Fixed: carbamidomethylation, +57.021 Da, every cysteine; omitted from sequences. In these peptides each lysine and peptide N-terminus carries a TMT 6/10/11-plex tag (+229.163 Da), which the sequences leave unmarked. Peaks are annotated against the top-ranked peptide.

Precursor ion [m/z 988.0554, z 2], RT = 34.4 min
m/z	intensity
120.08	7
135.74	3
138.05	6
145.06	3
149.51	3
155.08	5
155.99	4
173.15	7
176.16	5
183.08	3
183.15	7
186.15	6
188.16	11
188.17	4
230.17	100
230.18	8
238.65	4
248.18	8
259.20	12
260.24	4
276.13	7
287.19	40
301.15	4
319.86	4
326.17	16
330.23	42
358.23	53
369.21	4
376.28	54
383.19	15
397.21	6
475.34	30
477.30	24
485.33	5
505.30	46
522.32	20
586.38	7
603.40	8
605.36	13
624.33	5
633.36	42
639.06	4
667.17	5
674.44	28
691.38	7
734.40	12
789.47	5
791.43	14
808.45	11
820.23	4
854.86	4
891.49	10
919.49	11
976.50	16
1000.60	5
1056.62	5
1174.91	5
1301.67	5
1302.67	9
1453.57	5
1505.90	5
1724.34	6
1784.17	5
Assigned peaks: [(120.08, "Imm-F"), (155.08, "internal-GP"), (230.17, "whole tag"), (259.20, "a1"), (276.13, "internal-FQ"), (287.19, "b1"), (326.17, "internal-PLD"), (330.23, "a2"), (358.23, "b2"), (376.28, "y1"), (383.19, "internal-GPLD"), (397.21, "internal-PLDA"), (475.34, "y2"), (477.30, "a3"), (505.30, "b3"), (586.38, "y3-NH3"), (603.40, "y3"), (605.36, "a4"), (624.33, "internal-PLDAQV"), (633.36, "b4"), (674.44, "y4"), (734.40, "b5"), (789.47, "y5"), (791.43, "b6"), (891.49, "a7"), (919.49, "b7"), (976.50, "b8"), (1056.62, "y8"), (1301.67, "b11")]
First choice: GAFQTGQGPLDAQVK
Confidence: secure
Runners-up: none close
Mods: only the fixed ones
Formula: C82[13C]8H145N21[15N]2O26
Calculated monoisotopic mass: 1974.0940 Da
Intensity explained: 76%
Bonds covered: 13 of 14
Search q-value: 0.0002
Protein match: Dual E2 ubiquitin-conjugating enzyme/E3 ubiquitin-protein ligase BIRC6 (Birc6, A0A0G2JZ53)
Organism: Rattus norvegicus
Observed mass: 1974.096 Da

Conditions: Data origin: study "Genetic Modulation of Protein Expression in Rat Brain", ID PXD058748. Derived from Rattus norvegicus. Recorded for this sample: material: whole brain. Digestion protease: trypsin. Instrument = Orbitrap Fusion; fragmentation = HCD.